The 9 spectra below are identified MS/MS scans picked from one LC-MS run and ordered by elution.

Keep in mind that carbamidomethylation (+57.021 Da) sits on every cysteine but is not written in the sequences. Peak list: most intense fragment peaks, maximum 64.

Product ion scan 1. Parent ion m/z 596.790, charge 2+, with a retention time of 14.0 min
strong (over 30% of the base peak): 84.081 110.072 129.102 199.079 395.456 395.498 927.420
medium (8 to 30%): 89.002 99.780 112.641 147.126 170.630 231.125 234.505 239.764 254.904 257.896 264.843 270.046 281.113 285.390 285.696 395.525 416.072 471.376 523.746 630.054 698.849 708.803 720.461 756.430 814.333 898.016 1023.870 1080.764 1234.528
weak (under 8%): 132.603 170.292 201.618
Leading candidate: KHLEDEHER
Est. probability: 0.90
Formula: C49H77N17O18
Calculated monoisotopic mass: 1191.5632 Da
Bond coverage: 2 of 8
Protein: ATP synthase F1 subunit epsilon (G4VN13)
Fragment annotation:
814.333 → y6
927.420 → y7
523.746 → y8-H2O²⁺
84.081 → immonium K-NH3
110.072 → immonium H

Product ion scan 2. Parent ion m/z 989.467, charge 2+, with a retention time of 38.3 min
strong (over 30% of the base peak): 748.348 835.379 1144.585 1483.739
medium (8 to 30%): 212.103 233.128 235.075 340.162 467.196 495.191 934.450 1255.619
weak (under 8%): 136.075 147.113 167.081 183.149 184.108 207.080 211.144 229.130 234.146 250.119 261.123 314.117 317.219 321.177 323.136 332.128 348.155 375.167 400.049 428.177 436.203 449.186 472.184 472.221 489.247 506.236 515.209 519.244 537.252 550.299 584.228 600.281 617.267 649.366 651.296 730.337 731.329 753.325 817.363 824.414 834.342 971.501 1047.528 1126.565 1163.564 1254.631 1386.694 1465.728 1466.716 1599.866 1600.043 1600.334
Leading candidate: M(ox)SPYPNQPIVSPNTDSSK
Est. probability: 0.99
Formula: C84H132N22O31S
Calculated monoisotopic mass: 1976.9150 Da
Bond coverage: 15 of 17
Protein: Ras-related protein Rab-25 (A0AA82N7T2)
Fragment annotation:
147.113 → y1
234.146 → y2
321.177 → y3
436.203 → y4
537.252 → y5
651.296 → y6
748.348 → y7
835.379 → y8
934.450 → y9
1047.528 → y10
1144.585 → y11
1386.694 → y13
1483.739 → y14
235.075 → b2
332.128 → b3
495.191 → b4
834.342 → b7
519.244 → y5-H2O
730.337 → y7-H2O
817.363 → y8-H2O
1126.565 → y11-H2O
1254.631 → y12-H2O
1255.619 → y12-NH3
1465.728 → y14-H2O
1466.716 → y14-NH3
314.117 → b3-H2O
207.080 → a2
467.196 → a4
183.149 → PI-CO internal
184.108 → PN-CO internal
211.144 → PI internal
212.103 → PN internal
233.128 → PY-CO internal
261.123 → PY internal
340.162 → PNQ internal
348.155 → SPY internal
375.167 → YPN internal
428.177 → PNTD internal
472.221 → PYPN internal
515.209 → PNTDS internal
550.299 → PNQPI internal
600.281 → PYPNQ internal
649.366 → PNQPIV internal
136.075 → immonium Y

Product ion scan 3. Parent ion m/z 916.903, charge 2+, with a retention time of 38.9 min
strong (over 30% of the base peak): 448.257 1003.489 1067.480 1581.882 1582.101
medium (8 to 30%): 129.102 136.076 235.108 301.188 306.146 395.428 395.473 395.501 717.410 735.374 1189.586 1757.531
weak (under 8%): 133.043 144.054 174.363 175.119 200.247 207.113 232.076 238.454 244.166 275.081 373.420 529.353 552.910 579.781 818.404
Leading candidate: YAACNSVGQM(ox)ATDFGPK
Est. probability: 0.90
Formula: C77H117N21O27S2
Calculated monoisotopic mass: 1831.7869 Da
Bond coverage: 7 of 16
Protein: Putative importin-beta 3 (A0A3Q0KE26)
Fragment annotation:
244.166 → y2
301.188 → y3
448.257 → y4
735.374 → y7
1067.480 → y10
235.108 → b2
306.146 → b3
129.102 → y1-H2O
818.404 → y8-CH4SO
1003.489 → y10-CH4SO
1189.586 → y12-CH4SO
207.113 → a2
133.043 → immonium C(cam)
136.076 → immonium Y

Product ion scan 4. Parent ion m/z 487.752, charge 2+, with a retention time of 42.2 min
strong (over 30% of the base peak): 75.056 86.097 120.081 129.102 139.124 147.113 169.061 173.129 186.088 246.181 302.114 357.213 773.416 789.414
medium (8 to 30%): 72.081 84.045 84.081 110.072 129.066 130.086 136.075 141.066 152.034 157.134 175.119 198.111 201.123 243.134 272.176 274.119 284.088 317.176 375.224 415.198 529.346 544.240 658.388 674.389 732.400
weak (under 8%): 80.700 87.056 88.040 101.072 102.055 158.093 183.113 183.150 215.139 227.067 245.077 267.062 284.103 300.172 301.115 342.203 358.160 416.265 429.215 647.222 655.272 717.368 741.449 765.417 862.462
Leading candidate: GQDWIEVK
Est. probability: 0.99
Formula: C44H67N11O14
Calculated monoisotopic mass: 973.4869 Da
Bond coverage: 5 of 7
Protein: Titin (A0A5K4F423)
Fragment annotation:
147.113 → y1
246.181 → y2
375.224 → y3
674.389 → y5
789.414 → y6
186.088 → b2
301.115 → b3
129.102 → y1-H2O
130.086 → y1-NH3
357.213 → y3-H2O
169.061 → b2-NH3
284.088 → b3-NH3
158.093 → a2
342.203 → IEV internal
415.198 → DWI internal
429.215 → WIE internal
544.240 → DWIE internal
72.081 → immonium V
84.045 → immonium E-H2O
84.081 → immonium K-NH3
86.097 → immonium L/I
88.040 → immonium D
101.072 → immonium Q
102.055 → immonium E

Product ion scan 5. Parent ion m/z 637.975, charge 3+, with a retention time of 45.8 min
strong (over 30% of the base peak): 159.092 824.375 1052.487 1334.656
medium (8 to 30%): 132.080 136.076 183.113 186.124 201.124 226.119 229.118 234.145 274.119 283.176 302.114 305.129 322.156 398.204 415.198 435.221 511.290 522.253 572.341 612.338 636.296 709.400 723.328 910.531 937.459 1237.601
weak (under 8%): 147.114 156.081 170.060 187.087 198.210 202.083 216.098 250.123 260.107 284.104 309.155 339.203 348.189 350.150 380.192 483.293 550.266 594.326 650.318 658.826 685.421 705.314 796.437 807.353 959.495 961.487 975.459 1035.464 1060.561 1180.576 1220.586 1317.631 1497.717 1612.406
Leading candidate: IDWYPGKDLTSNSSNSK
Est. probability: 0.99
Formula: C83H126N22O30
Calculated monoisotopic mass: 1910.9010 Da
Bond coverage: 15 of 16
Protein: Set, putative (G4LY72)
Fragment annotation:
147.114 → y1
234.145 → y2
348.189 → y3
435.221 → y4
522.253 → y5
636.296 → y6
723.328 → y7
824.375 → y8
937.459 → y9
1052.487 → y10
1180.576 → y11
1237.601 → y12
1334.656 → y13
1497.717 → y14
229.118 → b2
415.198 → b3
975.459 → b8
705.314 → y7-H2O
807.353 → y8-NH3
1035.464 → y10-NH3
1220.586 → y12-NH3
1317.631 → y13-NH3
658.826 → y13-H2O²⁺
201.124 → a2
186.124 → GK internal
202.083 → SN internal
274.119 → DW-CO internal
283.176 → PGK internal
302.114 → DW internal
322.156 → WY-CO internal
350.150 → WY internal
398.204 → PGKD internal
511.290 → PGKDL internal
612.338 → PGKDLT internal
136.076 → immonium Y
159.092 → immonium W

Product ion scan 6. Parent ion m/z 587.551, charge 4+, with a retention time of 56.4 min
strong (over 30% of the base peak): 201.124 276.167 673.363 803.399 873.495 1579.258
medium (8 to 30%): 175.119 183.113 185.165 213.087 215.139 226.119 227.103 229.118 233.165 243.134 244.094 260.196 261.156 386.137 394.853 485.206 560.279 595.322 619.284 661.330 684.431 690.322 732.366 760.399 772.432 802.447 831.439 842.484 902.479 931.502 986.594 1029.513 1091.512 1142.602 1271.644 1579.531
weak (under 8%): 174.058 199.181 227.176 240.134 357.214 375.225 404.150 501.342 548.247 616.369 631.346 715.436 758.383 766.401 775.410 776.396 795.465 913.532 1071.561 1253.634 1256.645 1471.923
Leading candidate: VLDRFEAAPEKCEWDQILK
Est. probability: 0.99
Formula: C105H163N27O32S
Calculated monoisotopic mass: 2346.1678 Da
Bond coverage: 10 of 18
Fragment annotation:
260.196 → y2
501.342 → y4
616.369 → y5
802.447 → y6
931.502 → y7
1091.512 → y8
631.346 → b5
760.399 → b6
831.439 → b7
902.479 → b8
1256.645 → b11
185.165 → a2
Apparently also in the isolation window: EKQYNILGTNLILDK [z=3] - y3 375.225, y6 715.436, b6 776.396, y9 986.594

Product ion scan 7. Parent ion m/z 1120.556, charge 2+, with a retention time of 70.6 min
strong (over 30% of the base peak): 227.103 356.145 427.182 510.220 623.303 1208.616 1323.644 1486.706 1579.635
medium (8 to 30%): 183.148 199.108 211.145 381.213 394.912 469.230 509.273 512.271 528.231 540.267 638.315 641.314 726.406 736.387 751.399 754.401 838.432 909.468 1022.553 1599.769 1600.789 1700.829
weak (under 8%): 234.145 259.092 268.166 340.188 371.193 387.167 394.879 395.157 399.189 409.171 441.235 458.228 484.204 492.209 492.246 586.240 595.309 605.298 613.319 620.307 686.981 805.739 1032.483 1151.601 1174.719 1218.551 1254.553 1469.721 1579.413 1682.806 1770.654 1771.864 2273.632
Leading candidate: IPEEATIYDGELASLEQFSK
Est. probability: 0.99
Formula: C100H154N22O36
Calculated monoisotopic mass: 2239.0896 Da
Bond coverage: 17 of 19
Protein: Xaa-Pro dipeptidase (A0A3Q0KJ07)
Fragment annotation:
234.145 → y2
381.213 → y3
509.273 → y4
638.315 → y5
751.399 → y6
838.432 → y7
909.468 → y8
1022.553 → y9
1151.601 → y10
1208.616 → y11
1323.644 → y12
1486.706 → y13
1700.829 → y15
1771.864 → y16
211.145 → b2
340.188 → b3
469.230 → b4
540.267 → b5
641.314 → b6
754.401 → b7
1032.483 → b9
1218.551 → b11
492.246 → y4-NH3
620.307 → y5-H2O
623.303 → b6-H2O
736.387 → b7-H2O
183.148 → a2
441.235 → a4
512.271 → a5
613.319 → a6
726.406 → a7
199.108 → PE-CO internal
227.103 → PE internal
259.092 → EE internal
356.145 → PEE internal
371.193 → LEQ internal
427.182 → PEEA internal
458.228 → SLEQ internal
492.209 → EQFS internal
528.231 → PEEAT internal

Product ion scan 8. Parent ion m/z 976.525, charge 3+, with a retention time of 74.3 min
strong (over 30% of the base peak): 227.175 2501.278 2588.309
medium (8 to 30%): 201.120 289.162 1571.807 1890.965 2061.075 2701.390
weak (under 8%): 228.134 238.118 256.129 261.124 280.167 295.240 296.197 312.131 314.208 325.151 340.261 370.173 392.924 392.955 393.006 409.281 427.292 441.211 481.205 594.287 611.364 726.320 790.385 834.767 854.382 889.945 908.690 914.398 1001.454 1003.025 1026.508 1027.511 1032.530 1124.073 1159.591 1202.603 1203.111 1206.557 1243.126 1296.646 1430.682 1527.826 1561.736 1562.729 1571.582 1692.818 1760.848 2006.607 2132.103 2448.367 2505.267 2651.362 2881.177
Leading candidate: ILISPSANAGLLTVFCGGLPRPQFENR
Est. probability: 0.90
Formula: C131H211N37O37S
Calculated monoisotopic mass: 2926.5487 Da
Bond coverage: 9 of 26
Protein: LLGL domain-containing protein (A0A5K4FD99)
Fragment annotation:
289.162 → y2
790.385 → y6
1890.965 → y16
2061.075 → y18
2132.103 → y19
1202.603 → y22²⁺
2501.278 → y23
2588.309 → y24
2701.390 → y25
227.175 → b2
340.261 → b3
427.292 → b4
1026.508 → y8-NH3
1760.848 → y15-NH3
409.281 → b4-H2O
228.134 → GGL internal
238.118 → PSA-H2O internal
256.129 → PSA internal
296.197 → LIS-H2O internal
314.208 → LIS internal
370.173 → PSAN internal
441.211 → PSANA internal
1203.111 → y22²⁺ iso1

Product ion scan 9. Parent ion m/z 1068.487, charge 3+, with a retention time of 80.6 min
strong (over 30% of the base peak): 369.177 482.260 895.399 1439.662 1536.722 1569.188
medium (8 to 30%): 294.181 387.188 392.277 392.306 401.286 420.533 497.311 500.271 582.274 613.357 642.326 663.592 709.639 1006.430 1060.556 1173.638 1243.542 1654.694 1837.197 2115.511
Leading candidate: DAVTIIECDMSVDFAPPVGYQPTDSSSSSK
Est. probability: 0.90
Formula: C136H211N33O52S2
Calculated monoisotopic mass: 3202.4322 Da
Bond coverage: 8 of 29
Protein: Putative ubiquitin fusion degradaton protein (A0A3Q0KUV5)
Fragment annotation:
582.274 → y6
895.399 → y9
1243.542 → y12
1439.662 → y14
1536.722 → y15
387.188 → b4
500.271 → b5
613.357 → b6
1006.430 → y10-NH3
369.177 → b4-H2O
482.260 → b5-H2O
294.181 → PPV internal
642.326 → PPVGYQ internal

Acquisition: The origin of the sample is Schistosoma mansoni. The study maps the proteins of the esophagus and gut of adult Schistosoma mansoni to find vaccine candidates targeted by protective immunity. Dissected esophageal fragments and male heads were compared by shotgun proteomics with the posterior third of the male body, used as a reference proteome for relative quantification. Conditions of this sample: material: esophageal fragment; time: adult, 45 days after mouse infection. enzyme=trypsin.